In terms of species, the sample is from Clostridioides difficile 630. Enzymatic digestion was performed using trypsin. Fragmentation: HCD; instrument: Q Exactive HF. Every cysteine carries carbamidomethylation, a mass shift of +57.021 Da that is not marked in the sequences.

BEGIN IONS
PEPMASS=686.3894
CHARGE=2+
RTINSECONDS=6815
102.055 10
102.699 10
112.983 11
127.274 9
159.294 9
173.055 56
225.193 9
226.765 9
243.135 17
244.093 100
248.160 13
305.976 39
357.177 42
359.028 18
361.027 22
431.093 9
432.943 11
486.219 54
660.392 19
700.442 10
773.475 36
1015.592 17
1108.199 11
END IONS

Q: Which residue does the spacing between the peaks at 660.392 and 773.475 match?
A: Measured gap 113.083 versus residue mass 113.084: a match to leucine or isoleucine (L/I).

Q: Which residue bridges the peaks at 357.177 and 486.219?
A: Subtraction gives 129.042, which matches the residue mass of glutamate (E) (129.043).

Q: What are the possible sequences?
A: (carb)-EALELIVEAITK
Match confidence: 90%
Also possible: none

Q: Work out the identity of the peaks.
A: 244.093: b2, 173.055: b1, 486.219: b4, 357.177: b3, 773.475: y7, 660.392: y6, 243.135: LE internal, 248.160: y2, 102.055: Imm-E

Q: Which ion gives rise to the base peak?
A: Identity of m/z 244.093: b2 - the first 2 residues (EA), charge 1+.

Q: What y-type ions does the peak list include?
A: y2, y6 and y7.

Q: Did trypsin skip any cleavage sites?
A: None.

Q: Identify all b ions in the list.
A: b1, b2, b3 and b4.